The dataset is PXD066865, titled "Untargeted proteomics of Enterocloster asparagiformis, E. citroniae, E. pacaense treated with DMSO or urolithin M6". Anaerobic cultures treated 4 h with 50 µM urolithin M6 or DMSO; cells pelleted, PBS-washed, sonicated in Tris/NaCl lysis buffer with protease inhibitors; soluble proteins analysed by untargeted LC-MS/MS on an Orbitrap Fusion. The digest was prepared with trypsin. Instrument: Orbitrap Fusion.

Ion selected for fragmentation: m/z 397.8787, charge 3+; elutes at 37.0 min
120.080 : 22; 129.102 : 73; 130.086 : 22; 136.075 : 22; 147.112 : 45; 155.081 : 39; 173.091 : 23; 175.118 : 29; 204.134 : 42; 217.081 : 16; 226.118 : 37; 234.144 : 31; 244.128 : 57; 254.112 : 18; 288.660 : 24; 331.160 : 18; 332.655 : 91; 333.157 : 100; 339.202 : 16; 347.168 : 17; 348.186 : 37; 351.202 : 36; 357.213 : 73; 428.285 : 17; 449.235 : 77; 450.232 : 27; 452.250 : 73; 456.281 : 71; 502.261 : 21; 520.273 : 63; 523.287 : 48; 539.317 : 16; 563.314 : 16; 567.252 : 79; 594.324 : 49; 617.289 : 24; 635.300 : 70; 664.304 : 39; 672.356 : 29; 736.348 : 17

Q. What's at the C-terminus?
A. It is lysine (K).

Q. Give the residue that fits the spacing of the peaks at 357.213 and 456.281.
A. Subtraction gives 99.068, which matches the residue mass of valine (V) (99.068).

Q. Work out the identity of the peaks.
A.
| m/z | ion |
|---|---|
| 147.112 | y1 |
| 234.144 | y2 |
| 348.186 | y3 |
| 449.235 | y4 |
| 520.273 | y5 |
| 635.300 | y6 |
| 736.348 | y7 |
| 244.128 | b2 |
| 357.213 | b3 |
| 456.281 | b4 |
| 672.356 | b6 |
| 129.102 | y1-H2O |
| 130.086 | y1-NH3 |
| 331.160 | y3-NH3 |
| 502.261 | y5-H2O |
| 617.289 | y6-H2O |
| 226.118 | b2-H2O |
| 339.202 | b3-H2O |
| 539.317 | b5-H2O |
| 428.285 | a4 |
| 155.081 | int(AT-H2O) |
| 173.091 | int(AT) |
| 217.081 | int(TD) |

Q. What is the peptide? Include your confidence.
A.
- KDIVTDATNSK [very strong]

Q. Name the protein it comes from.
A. Large ribosomal subunit protein bL35 (rpmI, A0A3E2V740, Enterocloster citroniae), residues 46 to 56.

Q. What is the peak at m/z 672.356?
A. Ion: b6. m/z: 672.356. Corresponds to the first 6 residues (KDIVTD), charge 1+.

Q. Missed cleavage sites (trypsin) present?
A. 1, on the C-terminal side of K1.